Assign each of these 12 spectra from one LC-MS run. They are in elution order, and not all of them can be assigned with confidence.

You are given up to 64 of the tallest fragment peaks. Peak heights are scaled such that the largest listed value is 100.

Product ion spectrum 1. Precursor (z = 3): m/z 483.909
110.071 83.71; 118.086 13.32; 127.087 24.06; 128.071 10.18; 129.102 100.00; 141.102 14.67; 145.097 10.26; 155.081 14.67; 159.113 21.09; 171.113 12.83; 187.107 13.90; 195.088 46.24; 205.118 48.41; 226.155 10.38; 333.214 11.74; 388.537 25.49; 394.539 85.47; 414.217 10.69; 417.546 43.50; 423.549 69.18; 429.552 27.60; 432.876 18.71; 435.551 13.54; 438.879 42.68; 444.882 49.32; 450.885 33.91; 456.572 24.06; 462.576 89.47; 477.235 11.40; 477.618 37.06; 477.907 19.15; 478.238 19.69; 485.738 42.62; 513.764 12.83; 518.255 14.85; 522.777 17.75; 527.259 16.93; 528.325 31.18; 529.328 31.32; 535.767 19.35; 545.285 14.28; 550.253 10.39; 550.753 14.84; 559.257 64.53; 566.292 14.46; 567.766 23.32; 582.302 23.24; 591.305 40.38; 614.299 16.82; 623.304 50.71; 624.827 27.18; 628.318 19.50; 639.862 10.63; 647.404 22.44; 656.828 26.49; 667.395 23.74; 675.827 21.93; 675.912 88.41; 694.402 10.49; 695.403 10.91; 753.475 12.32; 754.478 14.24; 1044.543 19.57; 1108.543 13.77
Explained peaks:
- immonium H, 110.071
- y1, 118.086
- y2-H2O, 187.107
- b2, 195.088
- y2, 205.118
- y3, 333.214
- parent-CH4SO+++, 462.576
- parent-H2O+++, 477.907
- parent-NH3+++, 478.238
- b10++, 485.738
- y5-NH3, 550.253
- b11++, 559.257
- b12-H2O++, 614.299
- b12++, 623.304
- y13-CH4SO++, 624.827
- y12++, 628.318
- y13++, 656.828
Candidate sequences:
1. HGTSSRIGSSM(+15.99)KSV [0.90]
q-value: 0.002 | Residues the ladder does not order: T3-S10

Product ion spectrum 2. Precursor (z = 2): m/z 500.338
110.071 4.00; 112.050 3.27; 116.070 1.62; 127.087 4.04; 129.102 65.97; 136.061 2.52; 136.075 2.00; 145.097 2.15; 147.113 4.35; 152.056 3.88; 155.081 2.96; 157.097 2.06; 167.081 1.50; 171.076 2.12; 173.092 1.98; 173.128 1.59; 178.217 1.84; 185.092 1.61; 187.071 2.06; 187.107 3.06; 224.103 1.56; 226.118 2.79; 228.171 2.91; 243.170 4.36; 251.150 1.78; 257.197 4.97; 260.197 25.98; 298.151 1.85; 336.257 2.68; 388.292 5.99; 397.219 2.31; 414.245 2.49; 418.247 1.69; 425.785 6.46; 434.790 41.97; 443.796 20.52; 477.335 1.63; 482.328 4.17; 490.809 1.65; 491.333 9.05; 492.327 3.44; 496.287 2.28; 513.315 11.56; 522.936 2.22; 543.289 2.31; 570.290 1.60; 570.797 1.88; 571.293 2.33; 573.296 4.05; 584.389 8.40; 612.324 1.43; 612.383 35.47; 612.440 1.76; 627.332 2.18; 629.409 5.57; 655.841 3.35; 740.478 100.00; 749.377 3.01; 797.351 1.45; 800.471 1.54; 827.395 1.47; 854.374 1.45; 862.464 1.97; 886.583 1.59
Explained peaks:
- internal VK, 228.171
- y2-NH3, 243.170
- internal KK, 257.197
- y2, 260.197
- b3-NH3, 298.151
- y3, 388.292
- b4-NH3, 397.219
- b4, 414.245
- b8-H2O++, 425.785
- b8++, 434.790
- parent-H2O++, 491.333
- b5-NH3, 496.287
- b5, 513.315
- a6, 584.389
- b6, 612.383
- b7, 740.478
Candidate sequences:
1. SRAVVVKKI [0.98]
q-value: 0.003 | Residues the ladder does not order: S1-V4

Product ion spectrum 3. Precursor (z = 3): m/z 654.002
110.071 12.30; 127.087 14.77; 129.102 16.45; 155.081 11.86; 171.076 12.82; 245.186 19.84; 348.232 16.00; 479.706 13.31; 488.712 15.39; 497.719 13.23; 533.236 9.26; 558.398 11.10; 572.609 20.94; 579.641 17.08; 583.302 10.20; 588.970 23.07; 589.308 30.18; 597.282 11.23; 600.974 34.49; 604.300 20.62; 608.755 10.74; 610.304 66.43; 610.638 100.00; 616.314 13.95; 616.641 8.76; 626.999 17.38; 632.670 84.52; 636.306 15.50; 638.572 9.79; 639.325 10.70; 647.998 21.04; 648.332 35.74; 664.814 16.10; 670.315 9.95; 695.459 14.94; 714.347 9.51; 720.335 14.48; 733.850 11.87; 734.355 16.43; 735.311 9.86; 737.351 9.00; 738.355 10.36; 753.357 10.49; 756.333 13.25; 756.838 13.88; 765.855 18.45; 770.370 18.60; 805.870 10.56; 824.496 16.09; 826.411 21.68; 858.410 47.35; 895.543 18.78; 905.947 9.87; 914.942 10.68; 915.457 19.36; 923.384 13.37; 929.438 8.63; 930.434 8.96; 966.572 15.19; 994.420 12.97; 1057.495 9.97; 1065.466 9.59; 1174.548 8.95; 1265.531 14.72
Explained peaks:
- immonium H, 110.071
- y2, 245.186
- y6++, 348.232
- b10-H2O++, 488.712
- b10++, 497.719
- b11++, 533.236
- y5, 558.398
- parent-CH4SO+++, 632.670
- parent-H2O+++, 647.998
- parent-NH3+++, 648.332
- y6, 695.459
- b7, 735.311
- b15-H2O++, 756.838
- b15++, 765.855
- y7, 824.496
- b17++, 858.410
- y8, 895.543
- b18-H2O++, 905.947
- b18++, 914.942
- b9, 923.384
- b10-CH4SO, 930.434
- y9, 966.572
- b10, 994.420
- b11, 1065.466
- b13, 1265.531
Candidate sequences:
1. GSAM(+15.99)RSESTAAAEHKGKII [0.99]
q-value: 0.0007 | Residues the ladder does not order: G1-E7, S8-T9, G16-K17

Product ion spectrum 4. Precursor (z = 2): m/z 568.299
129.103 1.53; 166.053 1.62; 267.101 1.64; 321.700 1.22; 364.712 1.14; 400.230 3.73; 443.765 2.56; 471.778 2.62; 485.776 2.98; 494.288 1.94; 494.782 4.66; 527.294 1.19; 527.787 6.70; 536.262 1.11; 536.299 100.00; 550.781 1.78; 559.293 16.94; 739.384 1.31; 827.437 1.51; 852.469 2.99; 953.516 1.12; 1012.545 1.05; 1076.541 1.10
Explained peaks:
- y1, 166.053
- y2, 267.101
- b8++, 485.776
- parent-CH4SO++, 536.299
- parent-H2O++, 559.293
- b6-NH3, 739.384
- b7-NH3, 852.469
- b8-NH3, 953.516
Candidate sequences:
1. RENIRSLTM(+15.99) [0.90]
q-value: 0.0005 | Residues the ladder does not order: R1-L7

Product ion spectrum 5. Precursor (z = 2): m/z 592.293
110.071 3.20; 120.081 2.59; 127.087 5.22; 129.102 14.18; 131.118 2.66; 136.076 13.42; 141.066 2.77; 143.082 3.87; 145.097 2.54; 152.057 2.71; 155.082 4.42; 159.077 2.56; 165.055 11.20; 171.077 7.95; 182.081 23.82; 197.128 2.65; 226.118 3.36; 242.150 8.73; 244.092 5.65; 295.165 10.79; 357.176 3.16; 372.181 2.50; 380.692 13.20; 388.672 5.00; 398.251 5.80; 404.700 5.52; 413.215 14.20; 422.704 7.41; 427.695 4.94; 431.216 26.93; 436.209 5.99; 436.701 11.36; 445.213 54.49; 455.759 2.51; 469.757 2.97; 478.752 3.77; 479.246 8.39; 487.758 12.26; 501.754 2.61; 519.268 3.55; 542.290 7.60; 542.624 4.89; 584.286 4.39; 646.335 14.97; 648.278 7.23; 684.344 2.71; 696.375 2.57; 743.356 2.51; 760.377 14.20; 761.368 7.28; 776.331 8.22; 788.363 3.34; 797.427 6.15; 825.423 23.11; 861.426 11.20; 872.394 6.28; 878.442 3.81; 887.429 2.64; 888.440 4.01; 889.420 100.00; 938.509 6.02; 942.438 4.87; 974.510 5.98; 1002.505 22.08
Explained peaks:
- immonium Y, 136.076
- y1, 182.081
- b2, 242.150
- internal NE, 244.092
- y2, 295.165
- internal NEI, 357.176
- b6-NH3++, 372.181
- b6++, 380.692
- b3, 398.251
- b7-H2O++, 436.209
- b7-NH3++, 436.701
- b7++, 445.213
- b8++, 501.754
- b5, 646.335
- b6-CH4SO, 696.375
- b6-NH3, 743.356
- b6, 760.377
- b7-CH4SO, 825.423
- a7, 861.426
- b7-NH3, 872.394
- y7-CH4SO, 878.442
- b7, 889.420
- b8-CH4SO, 938.509
- y7, 942.438
- a8, 974.510
- b8, 1002.505
Candidate sequences:
1. LQRTM(+15.99)NEIY [0.99]
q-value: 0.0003 | Residues the ladder does not order: L1-Q2, T4-M5

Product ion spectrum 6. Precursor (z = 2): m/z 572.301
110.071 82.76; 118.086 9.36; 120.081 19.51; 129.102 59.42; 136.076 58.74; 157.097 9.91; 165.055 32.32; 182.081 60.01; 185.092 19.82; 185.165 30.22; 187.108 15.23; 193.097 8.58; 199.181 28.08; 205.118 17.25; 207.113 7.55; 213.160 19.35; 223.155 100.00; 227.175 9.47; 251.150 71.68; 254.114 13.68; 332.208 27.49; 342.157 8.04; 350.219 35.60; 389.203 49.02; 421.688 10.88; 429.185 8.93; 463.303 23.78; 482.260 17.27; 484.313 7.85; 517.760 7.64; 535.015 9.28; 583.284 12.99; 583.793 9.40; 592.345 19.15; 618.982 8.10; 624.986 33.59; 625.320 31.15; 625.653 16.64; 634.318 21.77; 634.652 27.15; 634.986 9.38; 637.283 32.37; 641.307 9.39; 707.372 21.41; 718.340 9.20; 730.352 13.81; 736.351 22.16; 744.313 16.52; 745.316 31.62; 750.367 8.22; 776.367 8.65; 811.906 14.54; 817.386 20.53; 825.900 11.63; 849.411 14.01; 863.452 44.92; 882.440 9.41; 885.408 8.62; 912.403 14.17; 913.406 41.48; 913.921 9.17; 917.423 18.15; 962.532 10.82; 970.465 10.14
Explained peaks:
- immonium Y, 136.076
- y1, 182.081
- a2, 199.181
- b2, 227.175
- b4, 484.313
- b7, 863.452
- y7, 917.423
Candidate sequences:
1. IIKEYTDVY [0.98]
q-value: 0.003 | Residues the ladder does not order: K3-E4, Y5-D7

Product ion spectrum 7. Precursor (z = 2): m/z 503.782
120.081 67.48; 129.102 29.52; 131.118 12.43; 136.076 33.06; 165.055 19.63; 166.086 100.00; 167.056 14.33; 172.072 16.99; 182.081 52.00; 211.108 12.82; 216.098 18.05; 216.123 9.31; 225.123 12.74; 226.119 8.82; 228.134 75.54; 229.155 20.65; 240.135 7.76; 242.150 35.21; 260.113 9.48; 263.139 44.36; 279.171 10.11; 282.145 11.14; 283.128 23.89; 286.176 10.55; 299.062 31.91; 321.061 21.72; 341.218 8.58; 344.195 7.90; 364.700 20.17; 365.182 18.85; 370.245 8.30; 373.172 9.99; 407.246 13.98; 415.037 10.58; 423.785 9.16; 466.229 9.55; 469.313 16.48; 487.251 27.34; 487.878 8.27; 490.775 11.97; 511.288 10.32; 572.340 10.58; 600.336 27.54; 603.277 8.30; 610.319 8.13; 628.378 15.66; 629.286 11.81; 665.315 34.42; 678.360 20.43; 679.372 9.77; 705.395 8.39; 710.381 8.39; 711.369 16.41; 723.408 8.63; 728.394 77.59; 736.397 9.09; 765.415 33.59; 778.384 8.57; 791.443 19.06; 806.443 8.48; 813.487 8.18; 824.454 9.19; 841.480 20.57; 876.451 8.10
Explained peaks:
- immonium F, 120.081
- y1, 166.086
- b2-NH3, 225.123
- b2, 242.150
- y2, 279.171
- b7++, 364.700
- b3, 370.245
- internal SGDI, 373.172
- b4, 469.313
- b7-H2O, 710.381
- b7-NH3, 711.369
- b7, 728.394
- y7, 765.415
- a8, 813.487
- b8-NH3, 824.454
- b8, 841.480
- y8-NH3, 876.451
Candidate sequences:
1. LQKVSGDIF [0.80]
2. LQKETQIF [0.20]
The fragments do not clearly separate these candidates.

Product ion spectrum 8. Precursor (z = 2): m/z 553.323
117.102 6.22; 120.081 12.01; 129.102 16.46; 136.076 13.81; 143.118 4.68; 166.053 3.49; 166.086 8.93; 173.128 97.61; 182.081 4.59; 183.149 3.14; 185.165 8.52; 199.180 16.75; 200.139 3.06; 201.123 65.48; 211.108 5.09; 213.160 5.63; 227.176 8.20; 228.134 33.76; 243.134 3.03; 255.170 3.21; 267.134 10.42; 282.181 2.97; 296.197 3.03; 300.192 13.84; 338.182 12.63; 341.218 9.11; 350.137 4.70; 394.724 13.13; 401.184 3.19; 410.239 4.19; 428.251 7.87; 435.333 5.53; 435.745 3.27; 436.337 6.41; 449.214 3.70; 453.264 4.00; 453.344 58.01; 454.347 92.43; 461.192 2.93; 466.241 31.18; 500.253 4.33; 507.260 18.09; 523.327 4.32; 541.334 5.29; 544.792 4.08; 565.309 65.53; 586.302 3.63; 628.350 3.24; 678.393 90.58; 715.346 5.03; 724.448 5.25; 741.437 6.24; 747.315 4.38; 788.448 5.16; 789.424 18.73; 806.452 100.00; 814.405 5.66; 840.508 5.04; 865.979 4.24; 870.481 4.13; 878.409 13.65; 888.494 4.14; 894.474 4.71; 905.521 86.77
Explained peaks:
- immonium Y, 136.076
- a2, 173.128
- y1, 182.081
- internal IV-CO, 185.165
- internal VQ-CO, 200.139
- b2, 201.123
- internal IV, 213.160
- internal VQ, 228.134
- b3-H2O, 282.181
- b3, 300.192
- y2, 338.182
- internal IVQ, 341.218
- b4-H2O, 410.239
- b4, 428.251
- y3-NH3, 449.214
- y7++, 453.264
- y3, 466.241
- b5-H2O, 523.327
- b5, 541.334
- y4, 565.309
- y5, 678.393
- y6-NH3, 789.424
- y6, 806.452
- y7-NH3, 888.494
- y7, 905.521
Candidate sequences:
1. SIVQLVQRY [0.99]
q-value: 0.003 | Residues the ladder does not order: S1-I2

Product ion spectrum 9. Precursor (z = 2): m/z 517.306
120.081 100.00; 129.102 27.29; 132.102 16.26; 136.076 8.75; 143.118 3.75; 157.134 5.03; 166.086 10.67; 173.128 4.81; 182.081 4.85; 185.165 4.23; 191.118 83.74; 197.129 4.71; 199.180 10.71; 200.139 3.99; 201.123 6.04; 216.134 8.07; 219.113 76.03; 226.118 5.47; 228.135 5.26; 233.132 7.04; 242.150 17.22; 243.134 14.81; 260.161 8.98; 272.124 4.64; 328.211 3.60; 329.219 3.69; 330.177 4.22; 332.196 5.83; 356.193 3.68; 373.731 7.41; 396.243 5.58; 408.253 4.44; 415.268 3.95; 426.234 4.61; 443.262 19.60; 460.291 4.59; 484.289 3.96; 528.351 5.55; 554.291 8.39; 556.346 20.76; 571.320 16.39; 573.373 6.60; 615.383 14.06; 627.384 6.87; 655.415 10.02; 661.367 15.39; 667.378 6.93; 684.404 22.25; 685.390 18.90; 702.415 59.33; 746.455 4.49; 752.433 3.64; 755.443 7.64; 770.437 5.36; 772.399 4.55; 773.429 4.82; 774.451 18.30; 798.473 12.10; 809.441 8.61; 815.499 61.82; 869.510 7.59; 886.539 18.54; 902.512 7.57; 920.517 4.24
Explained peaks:
- immonium F, 120.081
- y1, 132.102
- internal IS-CO, 173.128
- a2, 191.118
- internal NI-CO, 200.139
- internal IS, 201.123
- internal SK, 216.134
- b2, 219.113
- internal NI, 228.135
- y2-H2O, 242.150
- y2-NH3, 243.134
- y2, 260.161
- internal ISK, 329.219
- internal SKN, 330.177
- b3, 332.196
- internal NIQ, 356.193
- y7++, 408.253
- internal ISKN, 443.262
- internal KNIQ, 484.289
- y5, 615.383
- b6, 661.367
- y6-H2O, 684.404
- y6-NH3, 685.390
- y6, 702.415
- a7, 746.455
- b7, 774.451
- y7-NH3, 798.473
- y7, 815.499
- y8-NH3, 869.510
- y8, 886.539
- b8, 902.512
Candidate sequences:
1. FAISKNIQL [0.99]
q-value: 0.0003 | Residues the ladder does not order: K5-N6

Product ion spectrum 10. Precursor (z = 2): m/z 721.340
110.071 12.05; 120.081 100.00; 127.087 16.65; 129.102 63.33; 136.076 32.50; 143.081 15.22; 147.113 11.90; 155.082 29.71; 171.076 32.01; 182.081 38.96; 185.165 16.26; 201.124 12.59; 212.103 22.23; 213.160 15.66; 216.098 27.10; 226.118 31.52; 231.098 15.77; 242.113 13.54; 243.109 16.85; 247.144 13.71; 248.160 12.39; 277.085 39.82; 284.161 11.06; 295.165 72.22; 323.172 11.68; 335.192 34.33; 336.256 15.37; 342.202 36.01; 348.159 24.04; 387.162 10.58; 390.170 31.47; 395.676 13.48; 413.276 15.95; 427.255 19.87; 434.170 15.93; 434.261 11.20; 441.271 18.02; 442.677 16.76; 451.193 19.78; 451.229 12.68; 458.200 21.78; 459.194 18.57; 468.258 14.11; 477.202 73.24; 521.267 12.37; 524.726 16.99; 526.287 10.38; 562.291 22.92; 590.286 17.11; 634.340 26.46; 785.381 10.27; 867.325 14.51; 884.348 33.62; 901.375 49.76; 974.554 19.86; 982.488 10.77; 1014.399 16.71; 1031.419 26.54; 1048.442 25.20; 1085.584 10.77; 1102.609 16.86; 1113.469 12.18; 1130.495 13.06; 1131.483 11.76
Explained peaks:
- immonium F, 120.081
- immonium Y, 136.076
- y1, 182.081
- b2, 216.098
- y2, 295.165
- b4, 458.200
- b8-NH3, 884.348
- b8, 901.375
- b9-NH3, 1031.419
- b9, 1048.442
- b10-NH3, 1130.495
Candidate sequences:
1. SQNQSNNQFVLY [0.99]
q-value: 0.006 | Residues the ladder does not order: S1-Q2, N3-Q4, S5-Q8

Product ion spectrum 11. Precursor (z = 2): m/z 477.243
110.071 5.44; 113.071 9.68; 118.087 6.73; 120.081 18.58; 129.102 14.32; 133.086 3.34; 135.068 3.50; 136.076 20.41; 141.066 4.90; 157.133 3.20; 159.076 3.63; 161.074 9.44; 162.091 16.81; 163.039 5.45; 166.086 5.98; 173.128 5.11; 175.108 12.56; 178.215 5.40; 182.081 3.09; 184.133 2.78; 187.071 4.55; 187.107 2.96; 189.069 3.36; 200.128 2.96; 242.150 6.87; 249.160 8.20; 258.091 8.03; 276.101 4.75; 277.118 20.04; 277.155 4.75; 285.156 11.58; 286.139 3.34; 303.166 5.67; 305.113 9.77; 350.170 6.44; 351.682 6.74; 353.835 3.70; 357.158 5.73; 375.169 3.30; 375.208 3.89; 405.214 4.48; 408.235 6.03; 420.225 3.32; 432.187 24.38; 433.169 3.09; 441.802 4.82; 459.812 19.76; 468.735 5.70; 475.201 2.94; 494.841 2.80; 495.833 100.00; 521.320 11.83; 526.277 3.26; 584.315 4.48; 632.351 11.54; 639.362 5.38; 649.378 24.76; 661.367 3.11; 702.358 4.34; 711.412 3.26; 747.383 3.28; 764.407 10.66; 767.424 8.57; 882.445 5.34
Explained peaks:
- y1, 118.087
- immonium Y, 136.076
- a2, 161.074
- y2, 175.108
- b2, 189.069
- b3-H2O, 258.091
- b3, 276.101
- y3-H2O, 285.156
- y3-NH3, 286.139
- y3, 303.166
- b4-H2O, 357.158
- b4, 375.169
Candidate sequences:
1. GMSVYIQGV [0.99]
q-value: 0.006 | Residues the ladder does not order: G1-M2, Y5-I6

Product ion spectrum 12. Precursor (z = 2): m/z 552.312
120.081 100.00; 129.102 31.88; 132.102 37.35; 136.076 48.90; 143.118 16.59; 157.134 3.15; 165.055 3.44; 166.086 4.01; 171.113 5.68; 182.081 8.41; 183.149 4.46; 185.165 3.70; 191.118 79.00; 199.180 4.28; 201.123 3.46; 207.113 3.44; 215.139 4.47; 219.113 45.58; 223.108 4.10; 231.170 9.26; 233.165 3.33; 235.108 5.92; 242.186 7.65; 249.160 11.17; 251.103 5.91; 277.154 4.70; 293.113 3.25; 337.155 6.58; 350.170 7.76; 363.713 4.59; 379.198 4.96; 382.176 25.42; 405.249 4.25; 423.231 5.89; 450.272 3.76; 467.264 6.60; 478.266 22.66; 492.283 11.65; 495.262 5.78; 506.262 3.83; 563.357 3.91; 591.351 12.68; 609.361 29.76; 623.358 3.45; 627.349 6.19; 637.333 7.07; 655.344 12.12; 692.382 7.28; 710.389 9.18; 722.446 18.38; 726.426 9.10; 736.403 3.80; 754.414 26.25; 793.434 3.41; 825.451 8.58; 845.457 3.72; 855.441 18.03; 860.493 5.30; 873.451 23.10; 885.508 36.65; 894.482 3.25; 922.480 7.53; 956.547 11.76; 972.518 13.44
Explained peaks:
- immonium F, 120.081
- y1, 132.102
- immonium Y, 136.076
- a2, 191.118
- internal AY-CO, 207.113
- b2, 219.113
- internal SY-CO, 223.108
- y2, 231.170
- internal AY, 235.108
- internal IK, 242.186
- internal YI-CO, 249.160
- internal SY, 251.103
- internal YI, 277.154
- internal SYV, 350.170
- internal KSY, 379.198
- b3, 382.176
- internal YIK, 405.249
- a4, 467.264
- internal KSYV, 478.266
- internal YIKS, 492.283
- b4, 495.262
- y5-H2O, 591.351
- y5, 609.361
- b5, 623.358
- b6-H2O, 692.382
- b6, 710.389
- y6, 722.446
- a7, 845.457
- b7-H2O, 855.441
- b7, 873.451
- y7, 885.508
- y8, 956.547
- b8, 972.518
Candidate sequences:
1. FAYIKSYVL [0.99]
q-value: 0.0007 | Residues the ladder does not order: none

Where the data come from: organism=Homo sapiens. Conditions of this sample: extract: HLA-I bound peptides (immunoprecipitation). The samples were not digested with a protease. Instrument and fragmentation method: Orbitrap Fusion Lumos, HCD.